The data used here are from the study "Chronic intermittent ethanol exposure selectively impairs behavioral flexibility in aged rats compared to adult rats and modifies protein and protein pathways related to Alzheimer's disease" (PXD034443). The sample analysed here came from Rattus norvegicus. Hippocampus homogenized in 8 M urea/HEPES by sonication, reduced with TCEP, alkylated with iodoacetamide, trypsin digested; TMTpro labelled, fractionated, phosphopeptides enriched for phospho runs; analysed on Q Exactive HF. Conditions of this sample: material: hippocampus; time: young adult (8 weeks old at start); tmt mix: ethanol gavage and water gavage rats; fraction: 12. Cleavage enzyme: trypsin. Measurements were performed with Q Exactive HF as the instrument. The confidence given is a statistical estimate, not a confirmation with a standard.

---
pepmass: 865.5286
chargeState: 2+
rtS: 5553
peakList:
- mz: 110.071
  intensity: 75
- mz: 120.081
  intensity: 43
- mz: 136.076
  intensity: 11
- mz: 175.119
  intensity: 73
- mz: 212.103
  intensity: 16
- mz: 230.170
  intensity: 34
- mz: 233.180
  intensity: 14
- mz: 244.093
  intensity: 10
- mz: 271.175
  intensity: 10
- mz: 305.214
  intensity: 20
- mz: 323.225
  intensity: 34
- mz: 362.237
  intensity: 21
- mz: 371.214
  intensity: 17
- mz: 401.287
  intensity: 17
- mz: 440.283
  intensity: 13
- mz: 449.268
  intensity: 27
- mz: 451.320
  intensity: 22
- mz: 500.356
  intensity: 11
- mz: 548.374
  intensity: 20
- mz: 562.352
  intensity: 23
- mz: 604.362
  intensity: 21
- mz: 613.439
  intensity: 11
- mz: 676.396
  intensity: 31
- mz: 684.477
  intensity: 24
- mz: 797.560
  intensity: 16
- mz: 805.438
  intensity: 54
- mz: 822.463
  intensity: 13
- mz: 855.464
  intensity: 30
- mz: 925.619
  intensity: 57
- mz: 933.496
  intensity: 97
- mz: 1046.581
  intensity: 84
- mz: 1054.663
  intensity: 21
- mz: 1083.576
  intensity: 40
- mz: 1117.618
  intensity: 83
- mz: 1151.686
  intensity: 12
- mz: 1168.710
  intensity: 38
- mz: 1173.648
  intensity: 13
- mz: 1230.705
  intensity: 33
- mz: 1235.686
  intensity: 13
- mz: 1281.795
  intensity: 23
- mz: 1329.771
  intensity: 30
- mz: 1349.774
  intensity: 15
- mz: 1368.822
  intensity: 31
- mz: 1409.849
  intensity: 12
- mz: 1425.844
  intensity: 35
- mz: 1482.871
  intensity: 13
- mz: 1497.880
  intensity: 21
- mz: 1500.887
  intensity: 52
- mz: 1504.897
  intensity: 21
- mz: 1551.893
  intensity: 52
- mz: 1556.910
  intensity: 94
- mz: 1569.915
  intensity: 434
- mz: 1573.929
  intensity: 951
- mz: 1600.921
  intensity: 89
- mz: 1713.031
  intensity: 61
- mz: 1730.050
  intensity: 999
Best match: [TMTpro]-GSLNEQIALVLIR, confident, 99%
Molecular formula: C71[13C]7H137N19[15N]2O22; Theoretical neutral mass: 1729.0423 Da; Error: +0.2 ppm; Bonds covered: 11 of 12; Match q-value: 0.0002; Order taken from the database: none
Annotated peaks: 175.119 is y1, 271.175 is y2-17, 305.214 is whole tag, 362.237 is b1, 401.287 is y3, 449.268 is b2, 500.356 is y4, 562.352 is b3, 613.439 is y5, 676.396 is b4, 684.477 is y6, 797.560 is y7, 805.438 is b5, 925.619 is y8, 933.496 is b6, 1046.581 is b7, 1054.663 is y9, 1117.618 is b8, 1151.686 is y10-17, 1168.710 is y10, 1230.705 is b9, 1281.795 is y11, 1329.771 is b10, 1368.822 is y12, 1730.050 is parent